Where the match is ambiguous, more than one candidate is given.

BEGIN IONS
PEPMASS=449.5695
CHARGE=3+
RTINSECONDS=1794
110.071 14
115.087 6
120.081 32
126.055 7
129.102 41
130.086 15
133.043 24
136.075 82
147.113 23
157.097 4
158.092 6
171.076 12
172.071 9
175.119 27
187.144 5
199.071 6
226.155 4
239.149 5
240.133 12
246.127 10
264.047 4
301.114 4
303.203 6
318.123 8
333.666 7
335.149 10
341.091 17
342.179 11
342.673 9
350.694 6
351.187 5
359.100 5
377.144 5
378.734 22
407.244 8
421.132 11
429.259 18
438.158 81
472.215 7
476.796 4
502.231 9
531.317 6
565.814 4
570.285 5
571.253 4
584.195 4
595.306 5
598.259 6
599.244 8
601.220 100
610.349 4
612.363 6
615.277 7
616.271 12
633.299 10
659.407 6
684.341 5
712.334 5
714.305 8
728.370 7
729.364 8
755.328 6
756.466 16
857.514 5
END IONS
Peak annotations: 129.102: y1-H2O, 130.086: y1-NH3, 133.043: imm C(cam), 147.113: y1, 199.071: b2-H2O, 303.203: y3, 359.100: b3-H2O, 378.734: y7²⁺, 429.259: y8²⁺, 476.796: y9-H2O²⁺, 531.317: y5, 565.814: y10²⁺, 659.407: y6, 756.466: y7, 857.514: y8
Shortlist:
1. ESC[+57.0215]LTPKLDGVK, 99%
Modifications: carbamidomethylation on C3
Calculated mass: 1345.6912 Da
Precursor mass error: -3.3 ppm
Share of listed intensity explained: 24%
Bonds covered: 7 of 11
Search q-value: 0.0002
Protein match: Albumin (Alb, P07724)
Protein positions: 199-210
Organism: Mus musculus
Measured neutral mass: 1345.687 Da
Residues the ladder does not order: E1-S2, C3-L4, L8-D9, G10-V11

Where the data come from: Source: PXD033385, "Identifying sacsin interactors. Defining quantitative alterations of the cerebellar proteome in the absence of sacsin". Organisms in this study: Homo sapiens and Mus musculus. Mouse cerebellum lysed in 8 M urea, in-solution trypsin digestion, label-free nLC-ESI-MS/MS on Orbitrap Exploris 480; sacsin immunoprecipitation eluates from differentiated SH-SY5Y cells analysed on Q Exactive HF. The sample: strain: C57BL/6; material: cerebellum; genotype: Sacs knockout; extract: whole tissue lysate (8 M urea); method: Orbitrap Exploris 480. Proteolysis: trypsin. MS2 fragmentation method: HCD.